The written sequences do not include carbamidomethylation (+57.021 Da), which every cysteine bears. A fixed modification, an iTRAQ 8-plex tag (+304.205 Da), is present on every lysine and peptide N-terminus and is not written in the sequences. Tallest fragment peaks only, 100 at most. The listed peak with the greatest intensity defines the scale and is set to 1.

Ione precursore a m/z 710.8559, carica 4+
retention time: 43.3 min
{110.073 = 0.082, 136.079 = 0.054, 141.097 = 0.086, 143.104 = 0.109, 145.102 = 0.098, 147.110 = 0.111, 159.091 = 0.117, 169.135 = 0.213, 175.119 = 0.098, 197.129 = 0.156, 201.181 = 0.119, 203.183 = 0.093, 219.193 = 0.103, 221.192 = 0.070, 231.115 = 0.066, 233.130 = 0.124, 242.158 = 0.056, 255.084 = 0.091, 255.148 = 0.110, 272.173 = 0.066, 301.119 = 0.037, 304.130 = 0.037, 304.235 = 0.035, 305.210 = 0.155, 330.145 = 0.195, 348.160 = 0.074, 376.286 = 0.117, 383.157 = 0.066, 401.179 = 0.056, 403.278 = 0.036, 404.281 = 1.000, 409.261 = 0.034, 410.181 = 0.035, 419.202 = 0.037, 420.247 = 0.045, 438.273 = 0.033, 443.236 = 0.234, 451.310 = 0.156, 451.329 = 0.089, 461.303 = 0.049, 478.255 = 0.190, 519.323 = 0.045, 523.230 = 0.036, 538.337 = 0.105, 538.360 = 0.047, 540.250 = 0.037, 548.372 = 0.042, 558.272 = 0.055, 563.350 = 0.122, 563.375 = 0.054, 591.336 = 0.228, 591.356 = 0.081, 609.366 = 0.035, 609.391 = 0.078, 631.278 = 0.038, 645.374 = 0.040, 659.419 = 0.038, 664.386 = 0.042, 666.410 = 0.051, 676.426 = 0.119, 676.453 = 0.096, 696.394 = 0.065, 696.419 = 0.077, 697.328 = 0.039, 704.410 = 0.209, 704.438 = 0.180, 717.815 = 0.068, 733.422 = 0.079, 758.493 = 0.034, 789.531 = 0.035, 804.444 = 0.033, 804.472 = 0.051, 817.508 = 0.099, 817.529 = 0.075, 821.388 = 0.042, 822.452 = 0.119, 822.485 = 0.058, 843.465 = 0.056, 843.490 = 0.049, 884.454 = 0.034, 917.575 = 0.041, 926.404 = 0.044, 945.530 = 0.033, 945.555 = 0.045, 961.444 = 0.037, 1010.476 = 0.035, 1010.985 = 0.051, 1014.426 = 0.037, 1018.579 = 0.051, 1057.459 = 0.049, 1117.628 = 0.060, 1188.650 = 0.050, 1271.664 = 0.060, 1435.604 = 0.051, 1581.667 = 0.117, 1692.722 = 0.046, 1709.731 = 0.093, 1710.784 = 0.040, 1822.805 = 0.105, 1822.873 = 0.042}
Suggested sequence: VPYSAPVIQFSSWMGGDRDGNPR [very strong]
PTMs: only the fixed ones | Molecular formula: C119[13C]7H190N35[15N]O37S | Calculated monoisotopic mass: 2839.4019 Da | Backbone bonds with an ion: 13 of 22 | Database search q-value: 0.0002 | Stretches of unproven order: P2-Y3, S11-R18, G20-N21
Ion assignments: [(159.091, "W immonium"), (175.119, "y1"), (255.148, "y2-NH3"), (272.173, "y2"), (305.210, "whole tag"), (376.286, "a1"), (404.281, "b1"), (443.236, "y4"), (540.250, "y5-H2O"), (558.272, "y5"), (664.386, "b3"), (697.328, "y19+++"), (717.815, "y13++"), (733.422, "b4-H2O"), (804.444, "b5-H2O"), (822.452, "b5"), (926.404, "y9-NH3"), (961.444, "y17++"), (1018.579, "b7"), (1057.459, "y10-NH3"), (1581.667, "y14"), (1692.722, "y15-NH3"), (1709.731, "y15"), (1822.805, "y16")]

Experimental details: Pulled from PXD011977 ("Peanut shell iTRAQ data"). Organism: Arachis hypogaea. Protease for the digest: trypsin. Acquisition was done on TripleTOF 5600.